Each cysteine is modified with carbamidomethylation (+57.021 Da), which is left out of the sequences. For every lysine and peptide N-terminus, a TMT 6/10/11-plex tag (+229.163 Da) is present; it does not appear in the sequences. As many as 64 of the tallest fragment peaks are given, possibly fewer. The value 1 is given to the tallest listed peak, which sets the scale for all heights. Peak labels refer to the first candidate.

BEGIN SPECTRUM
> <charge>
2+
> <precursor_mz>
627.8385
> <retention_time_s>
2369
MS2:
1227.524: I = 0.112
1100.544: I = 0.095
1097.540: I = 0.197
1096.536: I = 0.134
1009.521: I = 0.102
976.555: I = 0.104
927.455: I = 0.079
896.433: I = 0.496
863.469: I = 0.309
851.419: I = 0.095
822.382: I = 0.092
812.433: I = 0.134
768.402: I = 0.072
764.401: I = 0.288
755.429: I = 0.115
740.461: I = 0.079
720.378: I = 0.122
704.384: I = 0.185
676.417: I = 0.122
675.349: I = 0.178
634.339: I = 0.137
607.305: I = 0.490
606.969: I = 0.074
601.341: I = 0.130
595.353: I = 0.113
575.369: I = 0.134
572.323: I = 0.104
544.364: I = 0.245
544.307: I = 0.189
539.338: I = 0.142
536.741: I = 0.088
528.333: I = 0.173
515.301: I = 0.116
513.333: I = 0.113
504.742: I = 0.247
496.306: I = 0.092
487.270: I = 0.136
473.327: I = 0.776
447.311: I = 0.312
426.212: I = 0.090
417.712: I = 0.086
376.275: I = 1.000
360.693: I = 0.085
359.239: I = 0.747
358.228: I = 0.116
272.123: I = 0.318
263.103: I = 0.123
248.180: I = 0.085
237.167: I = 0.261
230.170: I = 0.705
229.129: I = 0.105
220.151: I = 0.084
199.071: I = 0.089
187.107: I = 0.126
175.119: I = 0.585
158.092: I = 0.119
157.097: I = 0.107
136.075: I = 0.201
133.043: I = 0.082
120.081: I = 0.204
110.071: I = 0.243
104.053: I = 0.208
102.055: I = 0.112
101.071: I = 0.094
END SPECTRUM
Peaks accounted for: 175.119 is y1 +R, 359.239 is y3 +LA, 768.402 is y6 +FFD, 358.228 is b1 +Q, 487.270 is b2 +E, 634.339 is b3 +F, 896.433 is b5 +FD, 1009.521 is b6 +L, 158.092 is y1-NH3, 229.129 is y2-NH3, 101.071 is immonium Q, 102.055 is immonium E, 120.081 is immonium F, 230.170 is cleaved tag
What it could be: {"QEFFDLAR": "98%"}
Mods: only the fixed ones
Molecular formula: C55[13C]4H88N13[15N]O16
Mass error: +1.4 ppm
Matched intensity: 29%
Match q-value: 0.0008
Protein match: Polysaccharide biosynthesis protein (DQK91_13200, A0A6P1ZG66)
Protein's organism: Oceanidesulfovibrio marinus
Precursor neutral mass: 1253.662 Da
Likely co-fragmented peptide: TMLEM[Oxidation]CSEIAPK (3+), giving 376.275 is y1, 473.327 is y2, 544.364 is y3, 704.384 is b4, 851.419 is b5, 1227.524 is b8

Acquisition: Organism: Oceanidesulfovibrio marinus. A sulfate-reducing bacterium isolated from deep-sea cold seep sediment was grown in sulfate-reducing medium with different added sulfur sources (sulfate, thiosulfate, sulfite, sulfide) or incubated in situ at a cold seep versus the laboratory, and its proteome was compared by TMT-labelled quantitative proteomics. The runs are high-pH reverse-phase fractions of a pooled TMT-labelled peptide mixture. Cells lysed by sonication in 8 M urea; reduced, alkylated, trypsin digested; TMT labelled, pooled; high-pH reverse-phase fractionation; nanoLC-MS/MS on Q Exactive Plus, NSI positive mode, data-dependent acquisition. Sample conditions: run type: fraction series; strain: CS1; material: cells. Proteins were subjected to digestion with trypsin. Acquisition details: instrument Q Exactive Plus, fragmentation HCD.